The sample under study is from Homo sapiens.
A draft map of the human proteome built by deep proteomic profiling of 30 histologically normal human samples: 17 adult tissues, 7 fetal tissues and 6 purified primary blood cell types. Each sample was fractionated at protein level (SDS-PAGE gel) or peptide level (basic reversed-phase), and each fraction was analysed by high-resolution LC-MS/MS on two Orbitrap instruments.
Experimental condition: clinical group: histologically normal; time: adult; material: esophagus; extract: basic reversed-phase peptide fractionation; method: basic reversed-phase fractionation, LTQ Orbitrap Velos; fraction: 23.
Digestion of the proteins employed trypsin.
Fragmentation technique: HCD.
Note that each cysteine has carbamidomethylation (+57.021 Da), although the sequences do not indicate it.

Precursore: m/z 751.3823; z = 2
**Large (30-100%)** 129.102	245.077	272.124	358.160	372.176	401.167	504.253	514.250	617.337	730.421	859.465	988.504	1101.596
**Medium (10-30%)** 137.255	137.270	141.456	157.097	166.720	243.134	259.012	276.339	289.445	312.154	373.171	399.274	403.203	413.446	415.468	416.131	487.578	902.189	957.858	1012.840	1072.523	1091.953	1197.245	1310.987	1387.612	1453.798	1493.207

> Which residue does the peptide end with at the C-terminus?
Arginine, i.e. R.

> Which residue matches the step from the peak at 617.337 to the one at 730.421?
The distance between the peaks is 113.084, which fits the residue mass of leucine or isoleucine (L/I), 113.084.

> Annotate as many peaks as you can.
401.167 b(3); 504.253 y(4); 988.504 y(8); 272.124 b(2); 617.337 y(5); 859.465 y(7); 358.160 int DEL; 730.421 y(6); 514.250 b(4); 245.077 int DE; 129.102 a(1); 372.176 int ELE; 1101.596 y(9); 157.097 b(1); 243.134 int EL; 403.203 y(3); 373.171 a(3)

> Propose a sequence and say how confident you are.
{"[Carbamyl]-LDELEELLTNNR": 0.99}

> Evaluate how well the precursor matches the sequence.
A theoretical m/z of 751.3783 puts the error at +5.4 ppm.